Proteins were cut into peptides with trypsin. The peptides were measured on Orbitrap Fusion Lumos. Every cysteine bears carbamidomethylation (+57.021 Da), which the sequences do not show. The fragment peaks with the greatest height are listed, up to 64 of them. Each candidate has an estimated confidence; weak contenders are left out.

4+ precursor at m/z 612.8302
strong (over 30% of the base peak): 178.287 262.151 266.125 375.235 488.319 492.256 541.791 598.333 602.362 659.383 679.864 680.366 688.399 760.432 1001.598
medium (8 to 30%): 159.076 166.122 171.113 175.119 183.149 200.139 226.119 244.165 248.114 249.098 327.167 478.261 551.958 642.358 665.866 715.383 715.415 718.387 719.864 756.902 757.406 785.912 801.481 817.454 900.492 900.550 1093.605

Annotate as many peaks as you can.
175.12 -> y1 +R, 262.15 -> y2 +S, 375.24 -> y3 +I, 488.32 -> y4 +L, 602.36 -> y5 +N, 659.38 -> y6 +G, 760.43 -> y7 +T, 266.13 -> b2 +HQ, 718.39 -> b6, 492.26 -> b8++ +QH, 541.79 -> b9++ +V, 598.33 -> b10++ +L, 679.86 -> b11++ +Y, 715.38 -> b12++ +A, 642.36 -> y6-NH3, 900.49 -> y9-H2O, 248.11 -> b2-H2O, 249.10 -> b2-NH3, 756.90 -> b13-H2O++, 785.91 -> b14-NH3++, 159.08 -> internal TG, 226.12 -> internal QP, 680.37 -> b11++ 13C, 757.41 -> b13-H2O++ 13C

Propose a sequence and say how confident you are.
HQPLLEQHVLYATGTTGNLISR, very strong, 99%